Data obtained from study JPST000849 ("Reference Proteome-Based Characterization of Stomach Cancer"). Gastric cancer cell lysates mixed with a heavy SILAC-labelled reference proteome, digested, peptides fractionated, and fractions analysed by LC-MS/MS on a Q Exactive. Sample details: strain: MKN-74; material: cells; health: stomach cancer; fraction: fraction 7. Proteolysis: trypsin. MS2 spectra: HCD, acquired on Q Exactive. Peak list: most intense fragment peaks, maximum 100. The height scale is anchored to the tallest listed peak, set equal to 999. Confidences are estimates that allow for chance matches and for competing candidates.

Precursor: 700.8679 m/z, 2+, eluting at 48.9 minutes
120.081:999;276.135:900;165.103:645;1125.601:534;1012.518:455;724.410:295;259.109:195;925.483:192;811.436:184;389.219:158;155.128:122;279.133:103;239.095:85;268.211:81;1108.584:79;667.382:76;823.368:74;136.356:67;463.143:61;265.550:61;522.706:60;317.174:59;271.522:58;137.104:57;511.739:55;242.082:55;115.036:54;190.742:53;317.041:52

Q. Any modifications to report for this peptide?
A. Yes. To report: a heavy SILAC label on K13.

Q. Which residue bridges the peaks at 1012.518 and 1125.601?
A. Spacing 113.083 -> leucine or isoleucine (L/I), residue mass 113.084.

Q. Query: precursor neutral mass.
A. 1399.721 Da [(m/z − 1.00728) × 2].

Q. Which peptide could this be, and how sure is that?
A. FQLSNSGPNSTIK[+8.0142]
Conf.: 0.99

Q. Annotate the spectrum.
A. 120.081 immonium F, 276.135 b2, 1125.601 y11, 1012.518 y10, 724.410 y7, 259.109 b2-NH3, 925.483 y9, 811.436 y8, 389.219 b3, 155.128 y1, 268.211 y2, 1108.584 y11-NH3, 667.382 y6

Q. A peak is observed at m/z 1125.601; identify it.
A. The peak at m/z 1125.601 is the ion y11, which here means the last 11 residues (LSNSGPNSTIK), charge 1+.